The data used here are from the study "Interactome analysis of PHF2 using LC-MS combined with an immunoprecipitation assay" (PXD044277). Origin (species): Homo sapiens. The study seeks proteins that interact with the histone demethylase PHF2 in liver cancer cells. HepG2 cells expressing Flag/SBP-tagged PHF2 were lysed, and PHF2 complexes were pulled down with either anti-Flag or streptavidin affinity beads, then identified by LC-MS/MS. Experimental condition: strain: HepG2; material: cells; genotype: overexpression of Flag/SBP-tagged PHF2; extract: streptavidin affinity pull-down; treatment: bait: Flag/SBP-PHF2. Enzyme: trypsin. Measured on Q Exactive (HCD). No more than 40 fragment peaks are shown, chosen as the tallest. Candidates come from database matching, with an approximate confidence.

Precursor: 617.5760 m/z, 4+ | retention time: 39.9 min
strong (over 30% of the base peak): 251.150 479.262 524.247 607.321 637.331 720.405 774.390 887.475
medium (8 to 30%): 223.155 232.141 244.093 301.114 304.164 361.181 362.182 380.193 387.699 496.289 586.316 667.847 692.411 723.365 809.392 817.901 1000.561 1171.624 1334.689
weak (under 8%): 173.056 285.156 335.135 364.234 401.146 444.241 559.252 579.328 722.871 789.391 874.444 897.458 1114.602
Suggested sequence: HIEVQILGDQYGNILHLYE(cam)R [favoured]
Neutral mass: 2466.275 Da
Annotated peaks:
int. GD 173.056
a2 223.155
int. DQ 244.093
b2 251.150
int. GNI 285.156
int. GDQ 301.114
b5(2+) 304.164
int. YGN 335.135
y2 361.181
b3-18 362.182
int. ILH 364.234
b3 380.193
y5(2+) 387.699
y6(2+) 444.241
b4 479.262
y3 524.247
a5 579.328
y9(2+) 586.316
b5 607.321
y4 637.331
y10(2+) 667.847
a6 692.411
b6 720.405
y11-18(2+) 722.871
y11-17(2+) 723.365
y5 774.390
y12(2+) 789.391
y13-17(2+) 809.392
y13(2+) 817.901
y14(2+) 874.444
y6 887.475
y7 1000.561
y8 1114.602
y9 1171.624
y10 1334.689